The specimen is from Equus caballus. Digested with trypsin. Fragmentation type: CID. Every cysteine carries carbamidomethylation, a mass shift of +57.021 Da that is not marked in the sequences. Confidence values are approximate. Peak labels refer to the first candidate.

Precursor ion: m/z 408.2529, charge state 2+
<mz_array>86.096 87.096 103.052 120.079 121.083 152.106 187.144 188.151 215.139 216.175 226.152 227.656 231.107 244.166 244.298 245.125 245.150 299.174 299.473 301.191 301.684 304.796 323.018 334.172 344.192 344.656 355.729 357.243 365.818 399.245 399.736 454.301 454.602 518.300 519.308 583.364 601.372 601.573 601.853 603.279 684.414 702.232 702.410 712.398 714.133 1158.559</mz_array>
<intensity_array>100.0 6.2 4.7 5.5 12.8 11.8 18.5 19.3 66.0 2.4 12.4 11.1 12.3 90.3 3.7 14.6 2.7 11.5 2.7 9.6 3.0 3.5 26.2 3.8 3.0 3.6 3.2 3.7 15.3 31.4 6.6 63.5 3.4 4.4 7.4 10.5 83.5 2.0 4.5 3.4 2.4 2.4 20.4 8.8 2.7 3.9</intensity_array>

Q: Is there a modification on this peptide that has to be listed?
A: Modifications to report: none.

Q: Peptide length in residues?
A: The peptide has 7 residues.

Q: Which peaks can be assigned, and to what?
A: 244.166 [y2] | 357.243 [y3] | 454.301 [y4] | 227.656 [y4²⁺] | 601.372 [y5] | 301.191 [y5²⁺] | 702.410 [y6] | 215.139 [b2] | 684.414 [y6-H2O] | 344.192 [b3-H2O] | 187.144 [a2] | 399.245 [prec-H2O²⁺] | 399.736 [prec-NH3²⁺] | 86.096 [imm(L/I)] | 120.079 [imm(F)]

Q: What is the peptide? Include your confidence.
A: LTFPLPK (prob. 99%)

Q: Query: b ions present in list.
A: b2.

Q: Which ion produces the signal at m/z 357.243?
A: The peak at m/z 357.243 is the ion y3, which here means the last 3 residues (LPK), charge 1+.

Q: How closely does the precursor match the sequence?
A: m/z calculated: 408.2549. Resulting error: -4.9 ppm.

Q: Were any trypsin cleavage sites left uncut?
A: No missed sites.